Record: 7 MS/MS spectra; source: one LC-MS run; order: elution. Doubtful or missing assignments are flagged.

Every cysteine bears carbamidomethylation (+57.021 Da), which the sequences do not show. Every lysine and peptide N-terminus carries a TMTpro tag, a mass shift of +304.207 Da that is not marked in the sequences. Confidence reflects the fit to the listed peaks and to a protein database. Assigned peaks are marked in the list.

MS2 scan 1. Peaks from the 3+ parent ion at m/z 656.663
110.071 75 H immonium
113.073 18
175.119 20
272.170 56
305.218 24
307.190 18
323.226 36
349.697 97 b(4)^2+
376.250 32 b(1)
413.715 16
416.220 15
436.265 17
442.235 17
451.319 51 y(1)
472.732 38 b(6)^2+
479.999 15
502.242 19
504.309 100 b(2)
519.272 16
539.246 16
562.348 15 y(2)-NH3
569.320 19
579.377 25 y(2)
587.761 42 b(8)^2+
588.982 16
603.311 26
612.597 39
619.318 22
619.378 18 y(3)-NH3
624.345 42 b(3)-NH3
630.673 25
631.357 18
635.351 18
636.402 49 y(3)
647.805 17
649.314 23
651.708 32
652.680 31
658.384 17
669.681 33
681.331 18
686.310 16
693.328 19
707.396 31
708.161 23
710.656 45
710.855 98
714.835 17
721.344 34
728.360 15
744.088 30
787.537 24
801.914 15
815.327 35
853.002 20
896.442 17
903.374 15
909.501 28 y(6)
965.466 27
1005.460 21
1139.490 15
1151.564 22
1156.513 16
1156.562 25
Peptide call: AQHGMDDDGTGQK (prob. 99%)
Monoisotopic mass: 1966.9664 Da | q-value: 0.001 | Neutral mass: 1966.967 Da

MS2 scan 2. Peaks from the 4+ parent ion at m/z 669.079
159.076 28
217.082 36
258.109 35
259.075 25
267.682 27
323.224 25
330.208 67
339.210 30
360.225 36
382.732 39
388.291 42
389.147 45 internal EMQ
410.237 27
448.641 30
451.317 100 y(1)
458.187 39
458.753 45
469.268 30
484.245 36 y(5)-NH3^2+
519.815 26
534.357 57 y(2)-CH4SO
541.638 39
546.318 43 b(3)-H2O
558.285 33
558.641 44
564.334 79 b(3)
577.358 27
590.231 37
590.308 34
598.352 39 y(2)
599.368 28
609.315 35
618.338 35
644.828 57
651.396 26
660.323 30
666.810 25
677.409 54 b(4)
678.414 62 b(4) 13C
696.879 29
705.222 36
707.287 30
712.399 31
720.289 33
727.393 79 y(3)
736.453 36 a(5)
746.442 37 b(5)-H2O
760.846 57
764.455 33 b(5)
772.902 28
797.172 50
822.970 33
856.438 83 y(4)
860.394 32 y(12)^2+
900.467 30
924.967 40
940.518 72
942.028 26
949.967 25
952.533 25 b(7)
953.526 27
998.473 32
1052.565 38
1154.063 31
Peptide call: SATLSSTESTASEMQEEM[Oxidation]K with an M+2 precursor (prob. 90%)
Monoisotopic mass: 2670.2861 Da | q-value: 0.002 | Neutral mass: 2672.287 Da (M+2 peak)

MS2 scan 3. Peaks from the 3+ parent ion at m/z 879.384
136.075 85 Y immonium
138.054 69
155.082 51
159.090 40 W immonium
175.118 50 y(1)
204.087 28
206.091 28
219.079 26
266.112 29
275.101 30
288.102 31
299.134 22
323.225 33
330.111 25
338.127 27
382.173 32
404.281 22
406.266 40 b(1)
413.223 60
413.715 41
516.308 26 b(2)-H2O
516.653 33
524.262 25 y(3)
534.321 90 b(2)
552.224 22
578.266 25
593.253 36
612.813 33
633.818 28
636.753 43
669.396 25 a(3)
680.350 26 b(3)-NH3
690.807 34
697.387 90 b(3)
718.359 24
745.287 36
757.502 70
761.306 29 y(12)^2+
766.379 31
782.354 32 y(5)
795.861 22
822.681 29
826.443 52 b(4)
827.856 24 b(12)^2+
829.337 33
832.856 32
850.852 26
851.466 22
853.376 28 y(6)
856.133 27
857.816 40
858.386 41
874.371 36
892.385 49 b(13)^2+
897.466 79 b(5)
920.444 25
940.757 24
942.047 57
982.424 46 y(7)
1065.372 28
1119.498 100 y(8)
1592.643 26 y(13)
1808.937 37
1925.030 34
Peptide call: TQYEAM[Oxidation]ASSN[Ammonia-loss]MHEAEEWYR (prob. 70%); else something unlisted (prob. 30%)
Neutral mass: 2635.130 Da

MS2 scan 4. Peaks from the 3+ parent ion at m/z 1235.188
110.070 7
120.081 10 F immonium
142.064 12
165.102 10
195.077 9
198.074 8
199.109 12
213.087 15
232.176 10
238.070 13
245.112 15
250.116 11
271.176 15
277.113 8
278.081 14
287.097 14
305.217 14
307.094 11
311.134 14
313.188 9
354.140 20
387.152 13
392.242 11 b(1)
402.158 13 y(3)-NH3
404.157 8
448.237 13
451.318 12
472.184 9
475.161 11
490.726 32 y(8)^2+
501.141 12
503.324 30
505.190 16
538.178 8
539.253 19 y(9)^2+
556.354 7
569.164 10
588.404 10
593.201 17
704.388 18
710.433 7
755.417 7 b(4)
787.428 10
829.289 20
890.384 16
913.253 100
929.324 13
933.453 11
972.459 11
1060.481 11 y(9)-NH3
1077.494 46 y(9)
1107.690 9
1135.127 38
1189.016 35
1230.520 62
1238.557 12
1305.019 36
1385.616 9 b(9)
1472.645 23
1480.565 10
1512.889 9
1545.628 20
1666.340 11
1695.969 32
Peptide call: SLSYPDEECNEACLEGCFCPPGLYMDER with an M+1 precursor (prob. 60%); else something unlisted (prob. 40%)
Neutral mass: 3702.542 Da (M+1 peak)

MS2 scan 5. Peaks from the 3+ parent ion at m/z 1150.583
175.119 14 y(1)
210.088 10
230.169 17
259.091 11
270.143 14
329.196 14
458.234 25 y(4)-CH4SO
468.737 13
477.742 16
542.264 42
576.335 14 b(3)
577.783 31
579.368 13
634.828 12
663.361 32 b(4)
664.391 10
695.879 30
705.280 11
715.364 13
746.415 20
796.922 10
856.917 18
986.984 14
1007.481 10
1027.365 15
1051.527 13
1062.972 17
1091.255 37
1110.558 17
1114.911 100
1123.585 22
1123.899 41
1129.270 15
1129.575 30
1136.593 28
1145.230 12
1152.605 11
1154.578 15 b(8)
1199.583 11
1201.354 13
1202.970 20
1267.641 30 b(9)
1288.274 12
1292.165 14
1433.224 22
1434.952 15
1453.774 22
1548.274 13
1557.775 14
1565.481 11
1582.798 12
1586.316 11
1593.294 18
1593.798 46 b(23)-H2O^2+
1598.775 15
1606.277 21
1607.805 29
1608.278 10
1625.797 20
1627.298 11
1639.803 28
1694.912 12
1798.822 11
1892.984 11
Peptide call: EAASYQEALARLEEEGQ[Deamidated]SLKDEM[Oxidation]AR (prob. 40%); else EAASYQEALARLEEEGQSLKDEM[Oxidation]AR with an M+1 precursor (prob. 5%); else something unlisted (prob. 55%)
Neutral mass: 3448.727 Da

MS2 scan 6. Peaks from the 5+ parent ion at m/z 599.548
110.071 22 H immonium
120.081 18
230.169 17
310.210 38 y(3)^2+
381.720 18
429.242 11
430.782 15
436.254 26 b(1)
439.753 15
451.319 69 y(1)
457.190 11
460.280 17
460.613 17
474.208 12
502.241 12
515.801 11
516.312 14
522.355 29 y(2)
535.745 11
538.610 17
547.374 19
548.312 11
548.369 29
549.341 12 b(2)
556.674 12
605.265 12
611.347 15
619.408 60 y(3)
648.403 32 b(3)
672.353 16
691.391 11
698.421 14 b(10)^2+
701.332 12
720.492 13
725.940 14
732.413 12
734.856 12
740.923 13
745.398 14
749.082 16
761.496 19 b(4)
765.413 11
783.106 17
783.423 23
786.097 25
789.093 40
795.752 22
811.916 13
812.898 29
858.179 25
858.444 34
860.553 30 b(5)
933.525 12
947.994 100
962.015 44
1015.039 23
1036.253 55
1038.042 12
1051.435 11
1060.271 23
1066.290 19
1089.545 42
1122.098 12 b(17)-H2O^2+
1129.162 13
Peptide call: MLVLVLGDLHIPHRCN[Deamidated]SLPAK with an M+1 precursor (prob. 85%); else something unlisted (prob. 15%)
Monoisotopic mass: 2991.7011 Da | Neutral mass: 2992.704 Da (M+1 peak)

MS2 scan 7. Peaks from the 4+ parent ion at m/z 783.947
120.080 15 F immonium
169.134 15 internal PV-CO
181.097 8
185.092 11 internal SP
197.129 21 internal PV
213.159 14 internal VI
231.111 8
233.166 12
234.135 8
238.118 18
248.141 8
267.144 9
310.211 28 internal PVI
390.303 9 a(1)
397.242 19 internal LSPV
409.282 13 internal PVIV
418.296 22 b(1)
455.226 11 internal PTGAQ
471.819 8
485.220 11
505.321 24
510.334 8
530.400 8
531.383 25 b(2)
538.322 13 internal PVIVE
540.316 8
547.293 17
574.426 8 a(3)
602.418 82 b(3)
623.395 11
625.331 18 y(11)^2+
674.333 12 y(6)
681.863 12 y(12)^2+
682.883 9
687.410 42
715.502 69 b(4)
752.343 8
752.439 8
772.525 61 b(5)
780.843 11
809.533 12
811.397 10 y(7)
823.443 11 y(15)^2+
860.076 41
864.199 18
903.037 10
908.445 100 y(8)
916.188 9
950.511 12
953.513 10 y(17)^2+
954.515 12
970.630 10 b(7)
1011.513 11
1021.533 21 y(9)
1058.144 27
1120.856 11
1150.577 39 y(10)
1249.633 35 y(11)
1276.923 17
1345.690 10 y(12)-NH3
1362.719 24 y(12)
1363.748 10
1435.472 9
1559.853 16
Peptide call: IIALGPTGAQFLSPVIVEIPHFASHGR with an M+1 precursor (prob. 99%)
Monoisotopic mass: 3130.7616 Da | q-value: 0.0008 | Neutral mass: 3131.759 Da (M+1 peak)

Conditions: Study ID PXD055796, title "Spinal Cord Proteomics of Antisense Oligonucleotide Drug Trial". Taxon: Homo sapiens. Recorded for this sample: run type: fraction series; material: spinal cord tissue; extract: high-pH reversed-phase peptide fraction; fraction: 49. Proteolytic enzyme: trypsin. The fragmentation method was HCD, and the measurements were made on Orbitrap Astral.